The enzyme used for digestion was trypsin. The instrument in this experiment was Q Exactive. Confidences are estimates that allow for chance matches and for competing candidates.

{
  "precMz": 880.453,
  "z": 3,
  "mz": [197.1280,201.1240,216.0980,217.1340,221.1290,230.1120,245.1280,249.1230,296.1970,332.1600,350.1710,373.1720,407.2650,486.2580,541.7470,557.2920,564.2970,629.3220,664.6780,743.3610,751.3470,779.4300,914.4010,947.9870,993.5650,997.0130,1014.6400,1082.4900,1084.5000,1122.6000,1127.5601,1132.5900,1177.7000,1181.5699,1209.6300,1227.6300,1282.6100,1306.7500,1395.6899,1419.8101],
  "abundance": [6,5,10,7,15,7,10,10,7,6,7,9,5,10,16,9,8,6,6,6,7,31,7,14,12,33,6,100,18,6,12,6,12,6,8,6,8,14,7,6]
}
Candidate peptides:
* ATEALSGELDGVVITVPAYFDDAQR with an M+2 precursor 0.90
Molecular formula: C116H181N29O41
Calculated mass: 2636.2970 Da
Share of listed intensity explained: 38%
Bond coverage: 9 of 24
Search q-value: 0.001
Order not fixed by the main ion series: A1-A4, S6-V13, P17-A18, F20-D21, D22-R25
Fragment assignments: y4++ = 245.1280; int PAY = 332.1600; b4 = 373.1720; b5 = 486.2580; y9++ = 541.7470; y6 = 751.3470; y7 = 914.4010; y9 = 1082.4900; y10 = 1181.5699; y11 = 1282.6100; y12 = 1395.6899